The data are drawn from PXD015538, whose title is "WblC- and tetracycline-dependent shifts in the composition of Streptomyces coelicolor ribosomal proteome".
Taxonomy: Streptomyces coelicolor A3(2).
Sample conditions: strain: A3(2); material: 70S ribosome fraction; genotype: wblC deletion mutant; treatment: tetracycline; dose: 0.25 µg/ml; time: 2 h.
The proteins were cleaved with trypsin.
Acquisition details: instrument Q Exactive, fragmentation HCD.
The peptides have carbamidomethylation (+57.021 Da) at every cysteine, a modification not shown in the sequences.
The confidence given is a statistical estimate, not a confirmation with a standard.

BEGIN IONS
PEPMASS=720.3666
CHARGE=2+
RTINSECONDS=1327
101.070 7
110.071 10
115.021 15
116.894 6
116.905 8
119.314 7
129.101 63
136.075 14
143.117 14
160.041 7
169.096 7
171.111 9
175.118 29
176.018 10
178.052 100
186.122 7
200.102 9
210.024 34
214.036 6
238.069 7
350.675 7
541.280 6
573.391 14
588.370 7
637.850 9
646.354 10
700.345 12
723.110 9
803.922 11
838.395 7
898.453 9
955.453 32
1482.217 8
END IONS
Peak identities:
y1 +R: 175.118
y6: 700.345
y8 +PT: 898.453
y9 +G: 955.453
b2 +GL: 171.111
a2: 143.117
Proposed peptide: GLEGKGPTPPAEMR - 0.90
PTMs: none | Monoisotopic mass: 1438.7238 Da | Error: -3.6 ppm | Intensity explained: 21% | Bond coverage: 5 of 13 | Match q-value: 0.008 | Species: Streptomyces coelicolor | Observed mass: 1438.719 Da | Order not shown by the fragments: G1-L2, E3-K5, P7-T8, P9-M13